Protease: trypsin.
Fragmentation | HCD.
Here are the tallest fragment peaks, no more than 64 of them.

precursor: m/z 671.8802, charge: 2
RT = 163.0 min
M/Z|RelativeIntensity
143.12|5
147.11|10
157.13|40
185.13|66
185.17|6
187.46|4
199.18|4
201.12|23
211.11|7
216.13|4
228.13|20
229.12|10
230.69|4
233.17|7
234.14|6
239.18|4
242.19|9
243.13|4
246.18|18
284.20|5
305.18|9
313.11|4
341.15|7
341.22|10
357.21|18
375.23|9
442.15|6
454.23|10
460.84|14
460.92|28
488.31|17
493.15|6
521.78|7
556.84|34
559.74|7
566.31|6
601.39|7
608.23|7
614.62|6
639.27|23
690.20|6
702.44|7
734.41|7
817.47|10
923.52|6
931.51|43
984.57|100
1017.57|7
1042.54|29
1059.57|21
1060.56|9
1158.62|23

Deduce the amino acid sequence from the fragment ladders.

The neutral mass of the precursor (m/z 671.8802, 2+) is 1341.746 Da.

y series, read from the C-terminus, beginning at water plus a proton (19.018):
y1 147.11: +128.09 = K
y2 246.18: +99.07 = V
y3 375.23: +129.05 = tentatively E
y4 488.31: +113.08 = L/I
y5 601.39: +113.08 = L/I
y6 702.44: +101.05 = T
y7 817.47: +115.03 = D
y8 931.51: +114.04 = N
y9 1059.57: +128.06 = Q
From the final y ion to the full peptide (MH+): 283.18 = residues left unassigned

b series | from N-terminus | start H+ (1.007):
b2 185.13: +184.12 = a mass that would fit A + L/I
b3 284.20: +99.07 = V

From these steps alone: <184.12>VQNDTLL<129.05>VK. Mass does not tell L from I, so L stands for either.

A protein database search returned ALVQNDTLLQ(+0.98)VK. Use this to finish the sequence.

AL weighs 184.121, for the gap of 184.12.
Q(+0.98) weighs 129.043, for the gap of 129.05.
The whole peptide comes to 1341.750 Da, against 1341.746 measured.

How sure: almost certain
Interpreted peaks:
147.11,y1
157.13,a2
185.13,b2
201.12,internal-Q(+0.98)V-CO
228.13,internal-VQ
229.12,internal-Q(+0.98)V
243.13,internal-LQ(+0.98)
246.18,y2
284.20,b3
341.22,internal-LVQ
357.21,y3-H2O
375.23,y3
488.31,y4
601.39,y5
702.44,y6
817.47,y7
931.51,y8
1042.54,y9-NH3
1059.57,y9